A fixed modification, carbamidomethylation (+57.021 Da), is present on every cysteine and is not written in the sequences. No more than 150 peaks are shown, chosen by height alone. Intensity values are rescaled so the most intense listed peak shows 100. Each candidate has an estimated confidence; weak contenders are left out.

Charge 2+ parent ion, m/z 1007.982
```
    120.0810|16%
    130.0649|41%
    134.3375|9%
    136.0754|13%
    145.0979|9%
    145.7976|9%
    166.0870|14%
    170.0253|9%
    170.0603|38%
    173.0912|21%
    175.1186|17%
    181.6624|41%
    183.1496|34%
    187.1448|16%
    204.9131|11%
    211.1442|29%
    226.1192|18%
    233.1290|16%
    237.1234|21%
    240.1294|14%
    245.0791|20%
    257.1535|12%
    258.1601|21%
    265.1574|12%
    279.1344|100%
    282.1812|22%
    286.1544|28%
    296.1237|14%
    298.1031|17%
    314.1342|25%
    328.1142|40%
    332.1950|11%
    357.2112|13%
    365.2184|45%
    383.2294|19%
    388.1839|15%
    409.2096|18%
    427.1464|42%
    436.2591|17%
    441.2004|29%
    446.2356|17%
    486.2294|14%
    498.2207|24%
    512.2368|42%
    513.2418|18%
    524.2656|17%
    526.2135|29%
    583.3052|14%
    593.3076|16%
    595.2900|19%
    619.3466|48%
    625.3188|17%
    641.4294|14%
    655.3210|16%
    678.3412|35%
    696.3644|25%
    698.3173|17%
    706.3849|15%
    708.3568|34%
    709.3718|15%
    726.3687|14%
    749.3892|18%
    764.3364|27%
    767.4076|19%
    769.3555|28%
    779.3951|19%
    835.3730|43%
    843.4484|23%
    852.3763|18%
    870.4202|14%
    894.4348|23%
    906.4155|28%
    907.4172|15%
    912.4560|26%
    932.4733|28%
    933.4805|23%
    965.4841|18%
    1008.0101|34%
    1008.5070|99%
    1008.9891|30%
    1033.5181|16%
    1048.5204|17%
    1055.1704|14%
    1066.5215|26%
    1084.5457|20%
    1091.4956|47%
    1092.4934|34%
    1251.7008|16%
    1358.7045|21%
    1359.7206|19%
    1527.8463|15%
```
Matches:
* (-17.03)-QADEVMSDSLLHLFNAGGK, probable
Modified residues: cyclisation to pyroglutamate on the N-terminus; Explained intensity: 12%; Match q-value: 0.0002; Measured neutral mass: 2013.949 Da; Order not shown by the fragments: Q1-D3, S7-L11, A16-G17, G18-K19
Labelled peaks:
120.08: imm. F
298.10: b3+
332.20: y4+
427.15: b4+
446.24: y5+
498.22: a5+
526.21: b5+
593.31: y6+
706.38: y7+
843.45: y8+
906.42: b17++
1358.70: y13+

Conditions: organism=Mycobacterium tuberculosis H37Rv. The study uses induction of the ribosome-stalling toxin VapC4 in Mycobacterium tuberculosis to find newly synthesized proteins and help annotate open reading frames. A vapC4 expression plasmid was induced (or not) with anhydrotetracycline in a parental strain and a vapBC4 deletion strain, and nascent proteins were labelled and enriched. enzyme=trypsin. Recorded on Orbitrap Eclipse.